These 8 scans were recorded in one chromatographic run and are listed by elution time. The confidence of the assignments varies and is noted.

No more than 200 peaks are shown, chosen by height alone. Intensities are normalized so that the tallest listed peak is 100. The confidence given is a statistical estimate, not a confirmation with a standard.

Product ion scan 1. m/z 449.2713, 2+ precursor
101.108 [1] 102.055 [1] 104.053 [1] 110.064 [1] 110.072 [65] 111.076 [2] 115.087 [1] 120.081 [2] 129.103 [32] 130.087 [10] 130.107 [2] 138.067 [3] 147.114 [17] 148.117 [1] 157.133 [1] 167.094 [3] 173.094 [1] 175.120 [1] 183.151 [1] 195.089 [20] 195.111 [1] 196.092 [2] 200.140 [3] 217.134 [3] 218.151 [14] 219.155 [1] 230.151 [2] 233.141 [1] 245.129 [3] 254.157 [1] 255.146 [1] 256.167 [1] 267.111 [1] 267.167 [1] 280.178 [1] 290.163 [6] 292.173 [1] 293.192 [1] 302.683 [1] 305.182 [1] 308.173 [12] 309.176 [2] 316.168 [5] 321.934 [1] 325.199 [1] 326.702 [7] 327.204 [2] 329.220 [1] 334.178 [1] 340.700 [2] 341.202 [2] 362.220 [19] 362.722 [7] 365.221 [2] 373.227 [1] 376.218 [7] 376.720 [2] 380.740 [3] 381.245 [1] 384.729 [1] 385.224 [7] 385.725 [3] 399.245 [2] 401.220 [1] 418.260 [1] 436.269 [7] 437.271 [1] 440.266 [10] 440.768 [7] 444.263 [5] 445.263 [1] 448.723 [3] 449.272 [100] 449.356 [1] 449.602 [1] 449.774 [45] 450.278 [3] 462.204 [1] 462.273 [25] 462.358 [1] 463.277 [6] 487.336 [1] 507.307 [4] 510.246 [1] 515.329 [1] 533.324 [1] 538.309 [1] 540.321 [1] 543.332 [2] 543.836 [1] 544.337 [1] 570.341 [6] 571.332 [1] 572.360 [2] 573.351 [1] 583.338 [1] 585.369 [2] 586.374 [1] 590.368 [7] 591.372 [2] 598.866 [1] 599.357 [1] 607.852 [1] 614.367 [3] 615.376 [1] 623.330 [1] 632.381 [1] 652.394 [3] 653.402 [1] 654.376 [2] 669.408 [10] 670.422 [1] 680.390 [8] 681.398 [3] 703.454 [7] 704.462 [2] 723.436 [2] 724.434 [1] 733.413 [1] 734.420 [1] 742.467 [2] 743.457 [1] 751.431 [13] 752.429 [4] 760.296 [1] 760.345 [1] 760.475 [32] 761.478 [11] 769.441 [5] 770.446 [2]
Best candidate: HGIKPFAK
How sure: high
Calculated mass: 896.5232 Da; Mass error: +5.4 ppm; Cleavages seen: 7 of 7
Fragment assignments: 101.108 is immonium K, 110.072 is immonium H, 111.076 is immonium H+i, 120.081 is immonium F, 129.103 is y1-H2O, 130.087 is y1-NH3, 130.107 is y1-H2O+i, 147.114 is y1, 148.117 is y1+i, 167.094 is a2, 195.089 is b2, 196.092 is b2+i, 200.140 is y2-H2O, 217.134 is internal PF-CO, 218.151 is y2, 219.155 is y2+i, 245.129 is internal PF, 267.167 is b5^2, 280.178 is a3, 290.163 is b3-H2O, 308.173 is b3, 309.176 is b3+i, 316.168 is internal PFA, 340.700 is b6^2, 341.202 is b6^2+i, 365.221 is y3, 373.227 is internal KPF, 376.218 is b7^2, 376.720 is b7^2+i, 380.740 is y7^2, 381.245 is y7^2+i, 418.260 is b4-H2O, 436.269 is b4, 437.271 is b4+i, 440.266 is precursor-H2O^2, 440.768 is precursor-H2O^2+i, 444.263 is y4-H2O, 445.263 is y4-H2O+i, 449.272 is precursor^2, 449.774 is precursor^2+i, 450.278 is precursor^2+2i, 462.273 is y4, 463.277 is y4+i, 533.324 is b5, 590.368 is y5, 591.372 is y5+i, 652.394 is a6, 653.402 is a6+i, 680.390 is b6, 681.398 is b6+i, 703.454 is y6, 704.462 is y6+i, 723.436 is a7, 733.413 is b7-H2O, 734.420 is b7-H2O+i, 743.457 is y7-NH3, 751.431 is b7, 752.429 is b7+i, 760.475 is y7, 761.478 is y7+i
Likely interfering peptide: TKVGQIPR (2+), giving 175.120 is y1, 230.151 is b2, 329.220 is b3, 570.341 is y5, 669.408 is y6, 724.434 is b7

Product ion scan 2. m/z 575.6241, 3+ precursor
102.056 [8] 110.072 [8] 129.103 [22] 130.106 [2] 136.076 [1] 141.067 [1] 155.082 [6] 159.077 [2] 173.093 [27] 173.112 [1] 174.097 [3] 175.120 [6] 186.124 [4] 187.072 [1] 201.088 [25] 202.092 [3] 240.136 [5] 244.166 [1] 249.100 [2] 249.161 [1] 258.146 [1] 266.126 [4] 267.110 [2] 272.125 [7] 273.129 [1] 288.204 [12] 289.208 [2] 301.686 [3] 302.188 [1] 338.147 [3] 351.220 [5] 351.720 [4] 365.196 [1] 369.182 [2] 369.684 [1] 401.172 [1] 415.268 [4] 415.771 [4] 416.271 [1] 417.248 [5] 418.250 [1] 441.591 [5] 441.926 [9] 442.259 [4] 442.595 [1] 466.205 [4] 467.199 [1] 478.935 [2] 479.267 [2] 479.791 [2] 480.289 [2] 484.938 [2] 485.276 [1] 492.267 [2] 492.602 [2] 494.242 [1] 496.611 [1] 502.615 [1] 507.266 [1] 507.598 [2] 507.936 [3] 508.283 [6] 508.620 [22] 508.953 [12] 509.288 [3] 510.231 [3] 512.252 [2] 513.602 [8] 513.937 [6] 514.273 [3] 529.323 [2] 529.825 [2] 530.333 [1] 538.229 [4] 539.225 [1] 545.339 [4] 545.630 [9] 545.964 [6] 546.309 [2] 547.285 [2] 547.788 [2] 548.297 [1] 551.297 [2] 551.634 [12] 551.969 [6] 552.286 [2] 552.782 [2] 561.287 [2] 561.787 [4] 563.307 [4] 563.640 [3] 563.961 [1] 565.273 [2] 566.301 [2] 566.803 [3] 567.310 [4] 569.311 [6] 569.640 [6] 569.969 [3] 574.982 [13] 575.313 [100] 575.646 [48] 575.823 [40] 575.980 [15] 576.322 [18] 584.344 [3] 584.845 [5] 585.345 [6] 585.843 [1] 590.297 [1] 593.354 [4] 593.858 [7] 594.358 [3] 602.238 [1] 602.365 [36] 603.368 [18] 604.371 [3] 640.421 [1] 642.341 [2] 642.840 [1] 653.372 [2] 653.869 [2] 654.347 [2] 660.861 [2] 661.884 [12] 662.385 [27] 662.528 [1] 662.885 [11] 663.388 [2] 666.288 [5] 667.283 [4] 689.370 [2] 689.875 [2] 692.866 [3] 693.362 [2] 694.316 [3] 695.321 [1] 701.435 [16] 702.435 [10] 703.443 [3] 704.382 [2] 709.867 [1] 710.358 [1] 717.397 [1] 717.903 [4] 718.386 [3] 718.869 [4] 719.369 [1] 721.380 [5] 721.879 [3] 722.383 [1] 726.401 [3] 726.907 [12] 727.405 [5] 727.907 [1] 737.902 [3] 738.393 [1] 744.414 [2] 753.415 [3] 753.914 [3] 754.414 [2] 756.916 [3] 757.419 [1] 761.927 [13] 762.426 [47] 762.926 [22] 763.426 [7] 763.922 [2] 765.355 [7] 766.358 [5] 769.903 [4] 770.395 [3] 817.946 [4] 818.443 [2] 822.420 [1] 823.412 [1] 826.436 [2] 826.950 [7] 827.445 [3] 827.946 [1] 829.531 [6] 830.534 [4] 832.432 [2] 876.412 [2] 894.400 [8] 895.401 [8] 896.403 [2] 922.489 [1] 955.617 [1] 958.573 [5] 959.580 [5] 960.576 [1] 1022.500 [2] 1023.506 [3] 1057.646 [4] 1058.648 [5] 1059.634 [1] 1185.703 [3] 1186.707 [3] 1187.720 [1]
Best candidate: GEPGTGNVVEAVRHM[+15.9949]R
How sure: fairly high
Calculated mass: 1723.8424 Da; Mass error: +4.7 ppm; Cleavages seen: 5 of 15
Fragment assignments: 102.056 is immonium E, 110.072 is immonium H, 159.077 is a2, 175.120 is y1, 187.072 is b2, 513.602 is y14^3, 513.937 is y14^3+i, 514.273 is y14^3+2i, 548.297 is y9-NH3^2, 642.341 is y11^2, 642.840 is y11^2+i, 692.866 is y12^2, 693.362 is y12^2+i, 694.316 is b8-H2O, 695.321 is b8-H2O+i, 721.380 is y13^2, 721.879 is y13^2+i, 722.383 is y13^2+2i, 737.902 is y14-CH4SO^2, 769.903 is y14^2
Likely interfering peptide: AEAEHQVEKVGKELR (3+), giving 201.088 is b2, 272.125 is b3, 288.204 is y2, 401.172 is b4, 417.248 is y3, 538.229 is b5, 602.365 is y5, 666.288 is b6, 701.435 is y6, 765.355 is b7, 829.531 is y7, 894.400 is b8, 958.573 is y8, 1022.500 is b9, 1057.646 is y9, 1185.703 is y10

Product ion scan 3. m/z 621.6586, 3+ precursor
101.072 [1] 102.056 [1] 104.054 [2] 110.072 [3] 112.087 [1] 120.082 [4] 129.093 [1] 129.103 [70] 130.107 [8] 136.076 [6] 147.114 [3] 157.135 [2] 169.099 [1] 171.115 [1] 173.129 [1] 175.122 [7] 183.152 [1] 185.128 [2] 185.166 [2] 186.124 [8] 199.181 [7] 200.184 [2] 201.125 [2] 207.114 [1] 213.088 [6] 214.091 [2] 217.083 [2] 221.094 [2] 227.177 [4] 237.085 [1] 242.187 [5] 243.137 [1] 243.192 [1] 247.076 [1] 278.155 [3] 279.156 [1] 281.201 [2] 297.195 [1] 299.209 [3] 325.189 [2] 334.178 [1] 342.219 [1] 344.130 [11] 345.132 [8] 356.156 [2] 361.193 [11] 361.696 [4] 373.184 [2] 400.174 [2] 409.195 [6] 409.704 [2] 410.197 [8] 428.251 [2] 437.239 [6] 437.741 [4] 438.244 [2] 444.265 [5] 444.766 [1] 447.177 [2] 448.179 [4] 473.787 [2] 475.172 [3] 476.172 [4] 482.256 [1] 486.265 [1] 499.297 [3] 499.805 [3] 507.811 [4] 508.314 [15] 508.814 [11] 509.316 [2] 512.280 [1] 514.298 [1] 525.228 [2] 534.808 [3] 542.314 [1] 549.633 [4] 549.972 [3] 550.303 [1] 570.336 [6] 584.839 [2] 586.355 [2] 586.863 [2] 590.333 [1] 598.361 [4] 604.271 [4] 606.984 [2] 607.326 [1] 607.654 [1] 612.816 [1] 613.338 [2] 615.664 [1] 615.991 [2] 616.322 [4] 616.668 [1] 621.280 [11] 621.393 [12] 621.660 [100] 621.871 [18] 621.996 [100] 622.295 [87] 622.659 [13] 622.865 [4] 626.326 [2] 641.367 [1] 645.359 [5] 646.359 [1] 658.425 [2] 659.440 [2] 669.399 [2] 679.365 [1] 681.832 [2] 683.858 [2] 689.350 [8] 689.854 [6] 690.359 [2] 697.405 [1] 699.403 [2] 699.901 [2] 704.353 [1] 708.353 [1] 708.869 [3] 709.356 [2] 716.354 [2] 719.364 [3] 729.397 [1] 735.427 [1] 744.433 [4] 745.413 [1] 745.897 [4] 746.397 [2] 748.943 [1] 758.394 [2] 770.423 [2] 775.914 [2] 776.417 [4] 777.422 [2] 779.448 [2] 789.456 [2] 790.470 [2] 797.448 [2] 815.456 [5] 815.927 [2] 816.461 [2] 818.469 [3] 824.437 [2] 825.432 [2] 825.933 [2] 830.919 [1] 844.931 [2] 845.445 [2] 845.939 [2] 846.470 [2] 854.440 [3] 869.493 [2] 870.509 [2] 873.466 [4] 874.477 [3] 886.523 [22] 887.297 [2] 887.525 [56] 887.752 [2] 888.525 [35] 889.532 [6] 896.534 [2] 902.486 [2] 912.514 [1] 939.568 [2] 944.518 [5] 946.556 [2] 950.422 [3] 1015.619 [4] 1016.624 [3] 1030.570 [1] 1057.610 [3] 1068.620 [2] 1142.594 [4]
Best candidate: SERIPLTVMDFNRER
How sure: fairly high
Calculated mass: 1861.9469 Da; Mass error: +3.8 ppm; Cleavages seen: 7 of 14
Fragment assignments: 102.056 is immonium E, 104.054 is immonium M, 112.087 is immonium R-NH3, 120.082 is immonium F, 175.122 is y1, 217.083 is b2, 356.156 is b3-NH3, 361.193 is y5^2, 361.696 is y5^2+i, 373.184 is b3, 409.704 is y6-H2O^2, 410.197 is y6-NH3^2, 486.265 is b4, 549.633 is y13^3, 549.972 is y13^3+i, 550.303 is y13^3+2i, 615.991 is precursor-NH3^3, 616.322 is precursor-NH3^3+i, 621.660 is precursor^3, 621.996 is precursor^3+i, 689.350 is y11^2, 689.854 is y11^2+i, 690.359 is y11^2+2i, 704.353 is y5-NH3, 745.897 is y12^2, 746.397 is y12^2+i, 779.448 is b7-H2O, 797.448 is b7, 844.931 is b14^2, 896.534 is b8, 950.422 is y7-NH3, 1142.594 is b10
Likely interfering peptide: GKIEAVGGKVEVG (2+), giving 186.124 is b2, 299.209 is b3, 428.251 is b4, 598.361 is b6, 645.359 is y7, 744.433 is y8, 939.568 is b10

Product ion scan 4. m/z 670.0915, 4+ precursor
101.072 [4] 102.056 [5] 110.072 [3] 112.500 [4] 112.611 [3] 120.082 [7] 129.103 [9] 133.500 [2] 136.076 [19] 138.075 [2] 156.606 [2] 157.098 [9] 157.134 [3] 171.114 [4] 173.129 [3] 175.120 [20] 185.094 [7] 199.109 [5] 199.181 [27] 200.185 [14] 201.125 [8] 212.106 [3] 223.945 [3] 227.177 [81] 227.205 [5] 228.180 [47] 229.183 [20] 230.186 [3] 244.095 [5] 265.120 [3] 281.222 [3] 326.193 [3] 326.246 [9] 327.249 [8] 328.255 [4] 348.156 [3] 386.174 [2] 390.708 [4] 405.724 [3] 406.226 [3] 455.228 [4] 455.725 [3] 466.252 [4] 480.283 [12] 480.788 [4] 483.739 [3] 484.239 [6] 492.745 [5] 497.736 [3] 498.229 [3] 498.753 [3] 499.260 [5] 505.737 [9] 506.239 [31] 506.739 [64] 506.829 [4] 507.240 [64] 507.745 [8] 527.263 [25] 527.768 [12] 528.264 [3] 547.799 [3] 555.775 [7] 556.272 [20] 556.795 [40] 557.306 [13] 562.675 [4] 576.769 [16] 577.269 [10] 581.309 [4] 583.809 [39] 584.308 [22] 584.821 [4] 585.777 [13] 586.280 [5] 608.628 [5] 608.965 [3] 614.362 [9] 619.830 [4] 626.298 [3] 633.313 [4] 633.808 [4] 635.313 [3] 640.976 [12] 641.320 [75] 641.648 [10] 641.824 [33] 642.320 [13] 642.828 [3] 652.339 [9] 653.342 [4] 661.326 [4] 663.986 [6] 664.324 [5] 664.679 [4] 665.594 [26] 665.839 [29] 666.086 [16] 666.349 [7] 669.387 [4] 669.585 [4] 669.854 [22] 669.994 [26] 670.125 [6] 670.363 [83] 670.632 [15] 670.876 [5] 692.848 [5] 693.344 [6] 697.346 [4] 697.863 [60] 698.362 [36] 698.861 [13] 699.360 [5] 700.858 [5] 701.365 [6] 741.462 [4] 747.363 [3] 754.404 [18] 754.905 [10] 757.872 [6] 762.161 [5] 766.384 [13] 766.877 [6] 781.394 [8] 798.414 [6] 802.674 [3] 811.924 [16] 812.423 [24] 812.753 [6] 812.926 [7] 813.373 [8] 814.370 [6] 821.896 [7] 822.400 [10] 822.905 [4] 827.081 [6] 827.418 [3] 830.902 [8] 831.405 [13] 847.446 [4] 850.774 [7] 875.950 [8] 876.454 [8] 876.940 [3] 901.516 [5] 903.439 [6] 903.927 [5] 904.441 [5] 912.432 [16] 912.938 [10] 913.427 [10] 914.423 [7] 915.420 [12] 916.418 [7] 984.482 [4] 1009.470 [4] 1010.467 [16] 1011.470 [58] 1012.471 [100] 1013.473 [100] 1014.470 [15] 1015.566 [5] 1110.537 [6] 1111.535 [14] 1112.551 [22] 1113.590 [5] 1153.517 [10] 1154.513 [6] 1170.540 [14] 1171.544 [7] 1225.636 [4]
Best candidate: QAERLAEEGADILDIGGESTRPGHR
How sure: fairly high
Calculated mass: 2676.3216 Da; Mass error: +5.7 ppm; Cleavages seen: 13 of 24
Fragment assignments: 101.072 is a1, 102.056 is immonium E, 110.072 is immonium H, 175.120 is y1, 244.095 is internal GAD, 390.708 is b7-H2O^2, 405.724 is y7^2, 406.226 is y7^2+i, 455.228 is b8-H2O^2, 455.725 is b8-H2O^2+i, 466.252 is y4, 483.739 is b9-H2O^2, 484.239 is b9-NH3^2, 492.745 is b9^2, 498.753 is y9^2, 527.263 is y10^2, 527.768 is y10^2+i, 576.769 is b11-H2O^2, 577.269 is b11-H2O^2+i, 581.309 is b5-NH3, 583.809 is y11^2, 584.308 is y11^2+i, 585.777 is b11^2, 586.280 is b11^2+i, 633.313 is b12-H2O^2, 633.808 is b12-NH3^2, 641.320 is y12^2, 641.824 is y12^2+i, 652.339 is b6-NH3, 653.342 is b6-NH3+i, 665.594 is precursor-H2O^4, 665.839 is precursor-NH3^4, 666.086 is precursor-NH3^4+i, 697.863 is y13^2, 698.362 is y13^2+i, 698.861 is y13^2+2i, 699.360 is y13^2+3i, 747.363 is b14-H2O^2, 754.404 is y14^2, 754.905 is y14^2+i, 781.394 is b7-NH3, 798.414 is b7, 811.924 is y15^2, 812.423 is y15^2+i, 812.926 is y15^2+2i, 847.446 is y16^2, 875.950 is y17^2, 876.454 is y17^2+i, 984.482 is b9, 1153.517 is b11-NH3, 1154.513 is b11-NH3+i, 1170.540 is b11, 1171.544 is b11+i

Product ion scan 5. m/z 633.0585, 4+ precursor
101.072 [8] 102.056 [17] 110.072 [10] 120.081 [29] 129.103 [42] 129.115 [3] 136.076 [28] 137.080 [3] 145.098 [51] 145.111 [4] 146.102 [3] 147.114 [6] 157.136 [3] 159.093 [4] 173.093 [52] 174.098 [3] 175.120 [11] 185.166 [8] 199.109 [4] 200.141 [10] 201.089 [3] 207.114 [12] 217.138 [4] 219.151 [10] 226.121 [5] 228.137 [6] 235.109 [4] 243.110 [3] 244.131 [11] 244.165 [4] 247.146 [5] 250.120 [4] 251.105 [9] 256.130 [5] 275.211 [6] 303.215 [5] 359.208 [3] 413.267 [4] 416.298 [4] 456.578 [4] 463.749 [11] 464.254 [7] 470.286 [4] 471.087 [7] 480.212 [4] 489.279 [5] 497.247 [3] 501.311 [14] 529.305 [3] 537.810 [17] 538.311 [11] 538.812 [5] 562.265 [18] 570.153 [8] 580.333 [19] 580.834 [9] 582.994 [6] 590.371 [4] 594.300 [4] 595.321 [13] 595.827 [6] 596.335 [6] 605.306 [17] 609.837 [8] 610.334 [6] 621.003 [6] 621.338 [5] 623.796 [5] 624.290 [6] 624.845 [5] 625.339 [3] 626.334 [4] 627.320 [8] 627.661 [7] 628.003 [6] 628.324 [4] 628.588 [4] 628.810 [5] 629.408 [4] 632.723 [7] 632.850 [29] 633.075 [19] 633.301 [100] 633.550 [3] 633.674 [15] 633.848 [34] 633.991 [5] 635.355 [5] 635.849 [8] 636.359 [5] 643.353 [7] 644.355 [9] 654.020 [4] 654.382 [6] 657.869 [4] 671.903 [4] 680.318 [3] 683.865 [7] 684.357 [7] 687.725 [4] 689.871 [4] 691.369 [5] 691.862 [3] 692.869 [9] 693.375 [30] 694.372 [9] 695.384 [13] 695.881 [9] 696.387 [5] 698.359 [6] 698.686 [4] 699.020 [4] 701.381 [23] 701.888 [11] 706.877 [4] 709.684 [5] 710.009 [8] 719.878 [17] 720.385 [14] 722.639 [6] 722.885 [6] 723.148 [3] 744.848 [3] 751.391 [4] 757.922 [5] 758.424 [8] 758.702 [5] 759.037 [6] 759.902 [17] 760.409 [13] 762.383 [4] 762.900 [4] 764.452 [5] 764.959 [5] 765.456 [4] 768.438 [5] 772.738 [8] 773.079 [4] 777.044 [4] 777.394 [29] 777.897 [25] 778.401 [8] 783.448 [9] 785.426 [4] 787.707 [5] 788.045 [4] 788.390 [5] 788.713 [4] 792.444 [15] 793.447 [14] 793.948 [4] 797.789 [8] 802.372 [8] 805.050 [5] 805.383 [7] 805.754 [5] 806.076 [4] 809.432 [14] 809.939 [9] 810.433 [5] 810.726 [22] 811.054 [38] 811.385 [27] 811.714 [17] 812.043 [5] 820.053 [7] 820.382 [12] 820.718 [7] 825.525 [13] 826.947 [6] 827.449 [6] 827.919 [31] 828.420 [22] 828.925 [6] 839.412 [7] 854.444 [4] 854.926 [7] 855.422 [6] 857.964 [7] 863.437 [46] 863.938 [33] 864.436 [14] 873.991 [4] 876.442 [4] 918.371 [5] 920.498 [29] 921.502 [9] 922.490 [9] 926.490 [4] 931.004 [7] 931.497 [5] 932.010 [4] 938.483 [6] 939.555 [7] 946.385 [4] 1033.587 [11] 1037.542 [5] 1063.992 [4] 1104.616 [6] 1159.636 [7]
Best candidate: NLWHLSHEGGDLEDPWNEPKR
How sure: fairly high
Calculated mass: 2528.1833 Da; Mass error: +8.5 ppm; Cleavages seen: 10 of 20
Fragment assignments: 102.056 is immonium E, 110.072 is immonium H, 129.115 is immonium R, 159.093 is immonium W, 175.120 is y1, 200.141 is a2, 228.137 is b2, 303.215 is y2, 463.749 is y7^2, 464.254 is y7^2+i, 529.305 is y4, 623.796 is b11^2, 625.339 is y5-H2O, 626.334 is y5-NH3, 628.810 is precursor-NH3^4, 643.353 is y5, 680.318 is b12^2, 744.848 is b13^2, 751.391 is b6, 802.372 is b14^2, 926.490 is y7
Likely interfering peptide: TAATDGYNAIQVGFGEKR (3+), giving 173.093 is b2, 244.131 is b3, 489.279 is y4, 693.375 is y6, 792.444 is y7, 920.498 is y8, 1033.587 is y9

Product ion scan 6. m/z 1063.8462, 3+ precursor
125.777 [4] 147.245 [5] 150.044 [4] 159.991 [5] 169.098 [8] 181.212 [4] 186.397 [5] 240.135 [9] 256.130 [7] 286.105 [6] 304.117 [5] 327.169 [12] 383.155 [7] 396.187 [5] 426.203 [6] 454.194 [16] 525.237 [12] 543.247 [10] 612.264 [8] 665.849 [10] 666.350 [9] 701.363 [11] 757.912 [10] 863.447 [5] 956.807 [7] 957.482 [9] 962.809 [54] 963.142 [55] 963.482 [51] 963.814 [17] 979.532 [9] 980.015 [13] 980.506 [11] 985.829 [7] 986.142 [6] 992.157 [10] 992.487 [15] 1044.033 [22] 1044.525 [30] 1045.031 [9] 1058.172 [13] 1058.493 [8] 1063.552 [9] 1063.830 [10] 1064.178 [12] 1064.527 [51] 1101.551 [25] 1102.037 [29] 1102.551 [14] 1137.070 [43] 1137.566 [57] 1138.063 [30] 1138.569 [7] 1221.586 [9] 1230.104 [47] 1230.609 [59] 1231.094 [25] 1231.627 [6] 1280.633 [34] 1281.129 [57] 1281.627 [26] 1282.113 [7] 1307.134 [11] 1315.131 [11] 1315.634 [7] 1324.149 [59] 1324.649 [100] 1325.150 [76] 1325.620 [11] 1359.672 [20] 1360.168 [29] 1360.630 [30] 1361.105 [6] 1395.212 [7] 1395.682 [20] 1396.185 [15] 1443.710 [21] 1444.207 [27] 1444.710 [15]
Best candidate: ESSPAASTWADESQEVLAGTGERELGGNGRK
How sure: fairly high
Calculated mass: 3188.4970 Da; Mass error: +6.2 ppm; Cleavages seen: 11 of 30
Fragment assignments: 169.098 is internal PA, 240.135 is internal PAA, 256.130 is internal SPA, 286.105 is b3-H2O, 304.117 is b3, 327.169 is internal SPAA, 383.155 is b4-H2O, 454.194 is b5-H2O, 525.237 is b6-H2O, 543.247 is b6, 612.264 is b7-H2O, 665.849 is y13^2, 666.350 is y13^2+i, 701.363 is y14^2, 757.912 is y15^2, 863.447 is y17-NH3^2, 962.809 is y28^3, 963.142 is y28^3+i, 963.482 is y28^3+2i, 963.814 is y28^3+3i, 1044.033 is y20^2, 1058.172 is precursor-NH3^3, 1101.551 is y21^2, 1137.070 is y22^2, 1137.566 is y22^2+i, 1138.063 is y22^2+2i, 1138.569 is y22^2+3i, 1221.586 is y23-NH3^2, 1230.104 is y23^2, 1230.609 is y23^2+i, 1280.633 is y24^2, 1281.129 is y24^2+i, 1281.627 is y24^2+2i, 1315.131 is y25-H2O^2, 1315.634 is y25-H2O^2+i, 1324.149 is y25^2, 1324.649 is y25^2+i, 1325.150 is y25^2+2i, 1359.672 is y26^2, 1360.168 is y26^2+i, 1443.710 is y28^2, 1444.207 is y28^2+i, 1444.710 is y28^2+2i

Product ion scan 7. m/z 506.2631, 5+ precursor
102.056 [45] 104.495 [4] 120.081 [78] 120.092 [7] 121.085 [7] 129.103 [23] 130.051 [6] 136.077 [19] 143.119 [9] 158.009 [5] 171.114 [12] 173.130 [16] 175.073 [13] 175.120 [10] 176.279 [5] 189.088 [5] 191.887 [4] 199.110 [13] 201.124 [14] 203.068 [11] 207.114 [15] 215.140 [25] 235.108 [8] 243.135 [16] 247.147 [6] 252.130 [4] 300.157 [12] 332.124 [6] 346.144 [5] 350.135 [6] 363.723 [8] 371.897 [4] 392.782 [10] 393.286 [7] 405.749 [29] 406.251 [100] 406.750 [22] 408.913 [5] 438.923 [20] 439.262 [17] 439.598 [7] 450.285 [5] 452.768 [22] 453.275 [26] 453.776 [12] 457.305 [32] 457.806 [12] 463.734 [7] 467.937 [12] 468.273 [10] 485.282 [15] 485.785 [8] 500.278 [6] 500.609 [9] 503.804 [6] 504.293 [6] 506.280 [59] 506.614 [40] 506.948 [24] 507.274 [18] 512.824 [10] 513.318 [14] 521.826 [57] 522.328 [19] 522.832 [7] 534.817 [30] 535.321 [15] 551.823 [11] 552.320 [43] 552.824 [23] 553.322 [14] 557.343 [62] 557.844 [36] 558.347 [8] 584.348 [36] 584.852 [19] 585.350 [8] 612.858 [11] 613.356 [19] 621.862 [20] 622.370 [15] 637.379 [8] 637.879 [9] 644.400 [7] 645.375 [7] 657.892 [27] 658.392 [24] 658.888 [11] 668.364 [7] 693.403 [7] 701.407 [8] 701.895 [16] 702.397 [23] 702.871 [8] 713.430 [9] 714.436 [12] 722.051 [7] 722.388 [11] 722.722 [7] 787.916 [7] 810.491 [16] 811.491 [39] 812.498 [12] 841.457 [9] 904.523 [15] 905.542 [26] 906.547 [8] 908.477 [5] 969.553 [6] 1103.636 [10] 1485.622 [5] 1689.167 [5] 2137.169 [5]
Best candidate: FSEYGKEISDEEAEELLKRVR
How sure: fairly high
Calculated mass: 2526.2602 Da; Mass error: +7.5 ppm; Cleavages seen: 9 of 20
Fragment assignments: 102.056 is immonium E, 120.081 is immonium F, 121.085 is immonium F+i, 136.077 is immonium Y, 175.120 is y1, 207.114 is a2, 235.108 is b2, 332.124 is internal EYG-H2O, 346.144 is b3-H2O, 350.135 is internal EYG, 371.897 is y9^3, 392.782 is y6^2, 393.286 is y6^2+i, 457.305 is y7^2, 457.806 is y7^2+i, 512.824 is y8-H2O^2, 513.318 is y8-NH3^2, 521.826 is y8^2, 522.328 is y8^2+i, 522.832 is y8^2+2i, 557.343 is y9^2, 557.844 is y9^2+i, 558.347 is y9^2+2i, 612.858 is y10-H2O^2, 613.356 is y10-NH3^2, 621.862 is y10^2, 722.051 is y18^3, 722.388 is y18^3+i, 722.722 is y18^3+2i, 908.477 is y15^2, 1485.622 is b13

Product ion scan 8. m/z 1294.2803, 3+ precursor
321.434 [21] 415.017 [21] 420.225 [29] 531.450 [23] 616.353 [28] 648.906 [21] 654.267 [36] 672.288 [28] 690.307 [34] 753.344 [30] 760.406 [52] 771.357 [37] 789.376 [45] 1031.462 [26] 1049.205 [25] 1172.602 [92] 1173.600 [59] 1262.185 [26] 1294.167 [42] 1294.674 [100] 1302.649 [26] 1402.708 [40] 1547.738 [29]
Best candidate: TTEEGTAVPDGGYAQGGDINGVELFTEPDSLGSPVWSK
How sure: low
Fragment assignments: 420.225 is y3, 616.353 is y5, 672.288 is b7-H2O, 690.307 is b7, 760.406 is y7, 771.357 is b8-H2O, 789.376 is b8, 1172.602 is y11, 1173.600 is y11+i, 1402.708 is y13

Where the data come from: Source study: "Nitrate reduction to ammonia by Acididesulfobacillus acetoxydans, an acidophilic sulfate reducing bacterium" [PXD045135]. The sample was obtained from Acididesulfobacillus acetoxydans. Acididesulfobacillus acetoxydans, an acidophilic sulfate reducer, was grown with nitrate or sulfate as electron acceptor to find enzymes of dissimilatory nitrate reduction to ammonium. Comparative proteomics of four biological replicates per condition was performed. Recorded for this sample: strain: DSM 29876; material: cells; medium: anoxic basal medium with glycerol and yeast extract; time: mid-exponential phase; treatment: sulfate as electron acceptor (20 mM sulfate). The enzyme used for digestion was trypsin. Spectra were acquired by HCD fragmentation; the instrument was Orbitrap Exploris 480.